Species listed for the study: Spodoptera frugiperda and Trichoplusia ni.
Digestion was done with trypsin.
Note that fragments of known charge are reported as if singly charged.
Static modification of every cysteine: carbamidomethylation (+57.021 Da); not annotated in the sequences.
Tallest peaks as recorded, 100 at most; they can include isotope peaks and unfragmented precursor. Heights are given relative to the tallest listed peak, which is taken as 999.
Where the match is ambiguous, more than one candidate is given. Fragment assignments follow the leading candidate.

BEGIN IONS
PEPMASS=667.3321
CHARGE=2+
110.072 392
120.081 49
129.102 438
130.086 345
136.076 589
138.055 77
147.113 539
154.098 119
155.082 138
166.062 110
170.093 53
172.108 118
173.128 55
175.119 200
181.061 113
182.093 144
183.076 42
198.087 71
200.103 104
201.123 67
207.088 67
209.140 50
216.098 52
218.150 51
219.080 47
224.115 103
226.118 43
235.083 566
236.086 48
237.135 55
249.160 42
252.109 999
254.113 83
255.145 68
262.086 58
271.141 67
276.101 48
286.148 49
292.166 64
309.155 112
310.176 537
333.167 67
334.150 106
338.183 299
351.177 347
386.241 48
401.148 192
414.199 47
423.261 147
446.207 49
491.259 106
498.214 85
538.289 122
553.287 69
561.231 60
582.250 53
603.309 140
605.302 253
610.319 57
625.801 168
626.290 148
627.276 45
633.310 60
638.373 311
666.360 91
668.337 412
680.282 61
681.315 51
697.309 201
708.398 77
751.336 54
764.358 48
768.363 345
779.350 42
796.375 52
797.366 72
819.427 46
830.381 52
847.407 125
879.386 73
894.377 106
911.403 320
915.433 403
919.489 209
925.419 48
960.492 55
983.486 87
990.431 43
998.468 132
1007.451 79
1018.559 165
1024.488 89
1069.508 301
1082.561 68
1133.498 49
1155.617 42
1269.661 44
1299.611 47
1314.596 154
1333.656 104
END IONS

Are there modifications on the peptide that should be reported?
Yep: oxidation on M4.

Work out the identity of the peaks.
110.072 is H immonium; 129.102 is y(1)-H2O; 130.086 is y(1)-NH3; 136.076 is Y immonium; 147.113 is y(1); 172.108 is internal-QA-CO; 200.103 is internal-QA; 209.140 is internal-HV-CO; 224.115 is a(2); 235.083 is b(2)-NH3; 236.086 is b(2)-NH3 13C; 237.135 is internal-HV; 252.109 is b(2); 276.101 is internal-M(ox)Q; 292.166 is y(2)-H2O; 310.176 is y(2); 333.167 is b(3)-H2O; 334.150 is b(3)-NH3; 351.177 is b(3); 414.199 is internal-QAVD; 423.261 is y(3); 446.207 is internal-VM(ox)QA; 498.214 is b(4); 538.289 is y(4); 633.310 is b(6)-CH4SO; 680.282 is b(6)-NH3; 697.309 is b(6); 708.398 is y(6); 779.350 is b(7)-NH3; 796.375 is b(7); 819.427 is y(7)-NH3; 847.407 is b(8)-CH4SO; 894.377 is b(8)-NH3; 911.403 is b(8); 919.489 is y(8)-CH4SO; 960.492 is b(9)-CH4SO; 983.486 is y(8); 1018.559 is y(9)-CH4SO; 1024.488 is b(9); 1082.561 is y(9); 1155.617 is y(10)-CH4SO; 1333.656 is parent

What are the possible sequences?
NHVM(ox)QAVDIYK, probability 99%

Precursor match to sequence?
The calculated value is m/z 667.3321, and the resulting error is 0.0 ppm.